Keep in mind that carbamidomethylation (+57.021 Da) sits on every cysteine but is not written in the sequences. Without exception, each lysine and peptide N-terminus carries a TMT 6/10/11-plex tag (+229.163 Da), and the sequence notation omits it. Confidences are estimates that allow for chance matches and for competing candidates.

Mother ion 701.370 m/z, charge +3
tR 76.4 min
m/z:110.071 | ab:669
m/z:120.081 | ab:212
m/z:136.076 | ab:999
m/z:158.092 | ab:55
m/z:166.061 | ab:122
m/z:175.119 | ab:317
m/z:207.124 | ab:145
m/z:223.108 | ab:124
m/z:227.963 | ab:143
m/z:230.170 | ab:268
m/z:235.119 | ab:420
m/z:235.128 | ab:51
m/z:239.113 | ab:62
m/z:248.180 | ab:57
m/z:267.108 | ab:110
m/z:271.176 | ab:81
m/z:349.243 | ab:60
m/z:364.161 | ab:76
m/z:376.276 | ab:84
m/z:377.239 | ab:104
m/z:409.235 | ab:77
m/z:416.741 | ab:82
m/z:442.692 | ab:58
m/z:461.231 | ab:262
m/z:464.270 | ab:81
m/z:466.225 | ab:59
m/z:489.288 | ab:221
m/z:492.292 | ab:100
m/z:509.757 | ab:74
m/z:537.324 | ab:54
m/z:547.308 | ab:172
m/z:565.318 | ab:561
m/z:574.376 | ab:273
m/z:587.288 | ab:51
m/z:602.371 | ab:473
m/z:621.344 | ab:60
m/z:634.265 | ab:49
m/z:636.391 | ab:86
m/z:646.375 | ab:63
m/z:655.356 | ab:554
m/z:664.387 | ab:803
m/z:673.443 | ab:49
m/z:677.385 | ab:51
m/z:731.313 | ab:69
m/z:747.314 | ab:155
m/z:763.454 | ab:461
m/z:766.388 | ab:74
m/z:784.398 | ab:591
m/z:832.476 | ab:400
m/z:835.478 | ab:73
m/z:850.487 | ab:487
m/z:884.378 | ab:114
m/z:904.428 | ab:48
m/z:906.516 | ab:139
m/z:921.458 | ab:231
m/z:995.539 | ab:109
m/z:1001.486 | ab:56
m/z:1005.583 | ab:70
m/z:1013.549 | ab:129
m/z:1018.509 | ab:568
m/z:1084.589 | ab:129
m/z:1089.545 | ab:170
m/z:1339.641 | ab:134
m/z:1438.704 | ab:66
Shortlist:
* FSTVVSYAPHEYGFLR: firm
Modifications: only the fixed ones
Elemental formula: C97[13C]4H145N22[15N]O26
Bond coverage: 13 of 15
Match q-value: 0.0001
Order not shown by the fragments: G13-L15
Matched peaks: 110.071 = Imm-H; 120.081 = Imm-F; 136.076 = Imm-Y; 158.092 = y_1-NH3; 175.119 = y_1; 207.124 = internal PH-CO; 230.170 = whole tag; 235.119 = internal PH; 239.113 = internal HE-CO; 267.108 = internal HE; 271.176 = y_2-NH3; 349.243 = a_1; 364.161 = internal PHE; 377.239 = b_1; 461.231 = y_7^2; 464.270 = b_2; 492.292 = y_4; 509.757 = y_8^2; 537.324 = a_3; 547.308 = b_3-H2O; 565.318 = b_3; 636.391 = a_4; 646.375 = b_4-H2O; 655.356 = y_5; 664.387 = b_4; 731.313 = internal PHEYGF; 763.454 = b_5; 766.388 = y_6-H2O; 784.398 = y_6; 832.476 = b_6-H2O; 850.487 = b_6; 904.428 = y_7-NH3; 921.458 = y_7; 995.539 = b_7-H2O; 1001.486 = y_8-NH3; 1013.549 = b_7; 1018.509 = y_8; 1084.589 = b_8; 1089.545 = y_9; 1339.641 = y_11; 1438.704 = y_12

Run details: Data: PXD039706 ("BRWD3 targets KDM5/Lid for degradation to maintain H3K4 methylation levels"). Derived from Drosophila melanogaster. Sample details: material: embryos; time: 18-24 h after egg laying; extract: anti-HA immunoprecipitation; mixed conditions: BRWD3-HA IP and Oregon-R control IP, 3 replicates each. Proteins were cut into peptides with trypsin. The measurements used Orbitrap Fusion as the mass spectrometer and HCD for fragmentation.